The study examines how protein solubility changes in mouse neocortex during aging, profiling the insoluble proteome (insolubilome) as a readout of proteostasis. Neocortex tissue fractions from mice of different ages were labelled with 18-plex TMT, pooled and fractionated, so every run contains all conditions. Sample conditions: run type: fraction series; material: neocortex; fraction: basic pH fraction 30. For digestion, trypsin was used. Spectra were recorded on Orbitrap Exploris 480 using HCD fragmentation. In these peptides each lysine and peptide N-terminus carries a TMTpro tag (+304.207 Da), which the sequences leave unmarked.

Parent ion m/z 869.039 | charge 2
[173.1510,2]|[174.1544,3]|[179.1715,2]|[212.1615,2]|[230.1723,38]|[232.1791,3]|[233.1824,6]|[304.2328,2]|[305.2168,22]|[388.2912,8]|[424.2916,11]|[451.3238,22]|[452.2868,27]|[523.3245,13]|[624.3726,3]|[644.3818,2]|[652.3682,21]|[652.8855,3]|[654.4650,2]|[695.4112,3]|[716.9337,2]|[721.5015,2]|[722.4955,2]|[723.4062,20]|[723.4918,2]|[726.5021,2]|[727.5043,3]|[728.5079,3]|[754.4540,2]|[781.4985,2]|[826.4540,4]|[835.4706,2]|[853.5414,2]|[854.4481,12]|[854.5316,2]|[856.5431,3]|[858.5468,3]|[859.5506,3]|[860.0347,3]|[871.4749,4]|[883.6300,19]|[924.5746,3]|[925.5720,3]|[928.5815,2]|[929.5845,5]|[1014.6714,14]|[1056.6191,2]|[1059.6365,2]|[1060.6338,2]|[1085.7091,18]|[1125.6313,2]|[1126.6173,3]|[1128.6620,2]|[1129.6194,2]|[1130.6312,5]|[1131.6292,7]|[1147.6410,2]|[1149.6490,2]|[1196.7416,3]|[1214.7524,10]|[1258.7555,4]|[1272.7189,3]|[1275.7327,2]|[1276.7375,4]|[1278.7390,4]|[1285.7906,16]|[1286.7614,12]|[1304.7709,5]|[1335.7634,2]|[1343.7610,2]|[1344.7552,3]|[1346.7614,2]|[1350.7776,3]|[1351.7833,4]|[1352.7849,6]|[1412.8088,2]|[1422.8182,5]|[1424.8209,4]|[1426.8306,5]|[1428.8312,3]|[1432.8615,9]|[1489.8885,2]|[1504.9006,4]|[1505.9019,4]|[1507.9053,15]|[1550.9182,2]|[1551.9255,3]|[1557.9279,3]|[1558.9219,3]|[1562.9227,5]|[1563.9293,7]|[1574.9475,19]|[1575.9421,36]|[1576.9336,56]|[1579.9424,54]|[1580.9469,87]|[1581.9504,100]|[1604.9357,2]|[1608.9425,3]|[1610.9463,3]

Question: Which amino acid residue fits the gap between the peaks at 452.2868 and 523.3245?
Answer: Here the gap is 71.0377, a match for alanine (A) with its residue mass of 71.0371.

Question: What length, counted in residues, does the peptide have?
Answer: Its length is 7 residues.

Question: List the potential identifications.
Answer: FAEAMKK
ID confidence: firm, 99%
Could also be: nothing close

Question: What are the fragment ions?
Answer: tag ion 305.22; a1 424.29; y1 451.32; b1 452.29; b2 523.32; a3 624.37; b3 652.37; a4 695.41; b4 723.41; a5 826.45; b5 854.45; parent-H2O++ 860.03; y2 883.63; y3 1014.67; y4 1085.71; y5-H2O 1196.74; y5 1214.75; a6 1258.76; y6 1285.79; b6 1286.76

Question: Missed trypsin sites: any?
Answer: The missed-cleavage count is 1, with no cut after K6.

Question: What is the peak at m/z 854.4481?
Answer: m/z 854.4481 is b5: the first 5 residues (FAEAM), charge 1+.